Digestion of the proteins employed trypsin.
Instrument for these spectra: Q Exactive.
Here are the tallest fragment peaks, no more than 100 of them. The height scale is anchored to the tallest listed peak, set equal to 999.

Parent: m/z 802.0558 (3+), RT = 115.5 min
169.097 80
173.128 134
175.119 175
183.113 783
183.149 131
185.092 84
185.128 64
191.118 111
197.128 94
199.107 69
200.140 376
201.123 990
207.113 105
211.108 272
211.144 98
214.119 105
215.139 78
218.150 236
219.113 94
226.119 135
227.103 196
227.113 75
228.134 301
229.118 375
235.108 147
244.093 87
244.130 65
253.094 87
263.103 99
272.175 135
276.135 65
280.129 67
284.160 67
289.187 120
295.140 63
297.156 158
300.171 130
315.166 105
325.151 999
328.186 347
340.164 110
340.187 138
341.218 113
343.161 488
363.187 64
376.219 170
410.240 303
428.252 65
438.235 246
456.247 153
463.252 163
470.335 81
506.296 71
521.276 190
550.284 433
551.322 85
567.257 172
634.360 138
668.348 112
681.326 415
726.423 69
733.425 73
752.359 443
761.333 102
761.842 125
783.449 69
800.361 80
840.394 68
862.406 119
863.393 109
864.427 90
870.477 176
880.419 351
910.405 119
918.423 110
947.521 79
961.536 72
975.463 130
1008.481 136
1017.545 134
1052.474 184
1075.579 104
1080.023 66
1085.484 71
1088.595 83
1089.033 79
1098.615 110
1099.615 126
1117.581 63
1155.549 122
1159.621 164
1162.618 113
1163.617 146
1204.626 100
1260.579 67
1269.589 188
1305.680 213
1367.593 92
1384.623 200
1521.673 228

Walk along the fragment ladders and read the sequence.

Precursor m/z = 802.0558, charge = 3+, neutral mass = 2403.146 Da.

y ions in order from the C-terminus, measured from water plus a proton (19.018):
y2 218.150: +199.132 = a gap that could be A + K
y3 289.187: +71.037 = A
y4 376.219: +87.032 = S
y5 463.252: +87.033 = S
y6 550.284: +87.032 = S
y7 681.326: +131.042 = M
y8 752.359: +71.033 = A
y9 880.419: +128.060 = Q
y10 1008.481: +128.062 = Q
y11 1155.549: +147.068 = F
y12 1269.589: +114.040 = N
y13 1384.623: +115.034 = D
y14 1521.673: +137.050 = H
Delta (MH+ - last y): 882.48 = an unassigned stretch

b series, read from the N-terminus, starting from a proton (1.007):
b2 229.118: +228.111 = a gap that could be D + L/I, or E + V, or M + P
b3 343.161: +114.043 = N
b4 456.247: +113.086 = L/I

Joining the ladders at b 456.247 and y 1521.673: 427.24 = an unassigned stretch

Sequence with mass gaps: [gap 228.111]NL[gap 427.24]HDNFQQAMSSSA[gap 199.132]. Mass does not tell L from I, so L stands for either.

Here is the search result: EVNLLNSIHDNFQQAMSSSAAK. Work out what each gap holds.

EV weighs 228.111, for the gap of 228.111.
LNSI weighs 427.243, for the gap of 427.24.
AK weighs 199.132, for the gap of 199.132.
Peptide mass: 2403.149 Da (calculated).

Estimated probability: 0.99
Labelled peaks: 218.150 y2+, 289.187 y3+, 376.219 y4+, 463.252 y5+, 550.284 y6+, 681.326 y7+, 752.359 y8+, 880.419 y9+, 1008.481 y10+, 1155.549 y11+, 1269.589 y12+, 1384.623 y13+, 1521.673 y14+, 918.423 y17++, 229.118 b2+, 343.161 b3+, 456.247 b4+, 200.140 y2-H2O+, 862.406 y9-H2O+, 863.393 y9-NH3+, 1367.593 y13-NH3+, 1080.023 y20-NH3++, 211.108 b2-H2O+, 325.151 b3-H2O+, 438.235 b4-H2O+, 551.322 b5-H2O+, 201.123 a2+, 315.166 a3+, 428.252 a4+, 214.119 int VN, 228.134 int NL, 253.094 int HD, 276.135 int FQ, 341.218 int NLL
Looks chimeric with: LDVLSNDLVINM[Oxidation]IK/2 at m/z 801.94, with 328.186 b3+, 521.276 y4+, 634.360 y5+, 733.425 y6+, 961.536 y8+, 1075.579 y9+, 1162.618 y10+